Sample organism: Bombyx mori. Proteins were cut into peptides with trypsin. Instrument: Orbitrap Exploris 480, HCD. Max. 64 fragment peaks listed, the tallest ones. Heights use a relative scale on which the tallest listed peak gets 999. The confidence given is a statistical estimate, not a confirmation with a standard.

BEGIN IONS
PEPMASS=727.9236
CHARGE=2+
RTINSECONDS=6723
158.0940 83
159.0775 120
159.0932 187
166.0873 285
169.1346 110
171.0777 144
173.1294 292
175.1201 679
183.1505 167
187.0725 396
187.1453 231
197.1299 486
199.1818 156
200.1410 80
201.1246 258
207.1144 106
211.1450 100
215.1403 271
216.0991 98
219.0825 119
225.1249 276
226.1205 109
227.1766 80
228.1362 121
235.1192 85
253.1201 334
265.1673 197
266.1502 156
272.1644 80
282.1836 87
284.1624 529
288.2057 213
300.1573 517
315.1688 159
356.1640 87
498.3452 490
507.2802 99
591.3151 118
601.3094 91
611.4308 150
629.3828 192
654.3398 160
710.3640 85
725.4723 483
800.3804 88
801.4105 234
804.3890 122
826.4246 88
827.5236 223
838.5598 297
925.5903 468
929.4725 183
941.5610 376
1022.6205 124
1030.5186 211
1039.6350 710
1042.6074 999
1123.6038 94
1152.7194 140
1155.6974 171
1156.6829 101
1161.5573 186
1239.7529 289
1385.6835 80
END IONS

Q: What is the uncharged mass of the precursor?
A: Mass (neutral) 1453.833 Da, computed as (m/z − 1.00728) × 2.

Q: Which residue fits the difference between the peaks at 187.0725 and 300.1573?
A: The distance between the peaks is 113.0848, which fits the residue mass of leucine or isoleucine (L/I), 113.0841.

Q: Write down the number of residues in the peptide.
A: 13 residues long.

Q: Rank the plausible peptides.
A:
1. GELITNVVNNLIR (confidence 99%)

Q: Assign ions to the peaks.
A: 158.0940 y(1)-NH3, 159.0775 a(2), 175.1201 y(1), 187.0725 b(2), 272.1644 a(3), 288.2057 y(2), 300.1573 b(3), 315.1688 internal TNV, 629.3828 y(5), 827.5236 y(7), 941.5610 y(8), 1042.6074 y(9), 1155.6974 y(10)

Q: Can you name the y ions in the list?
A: y1, y2, y5, y7, y8, y9 and y10.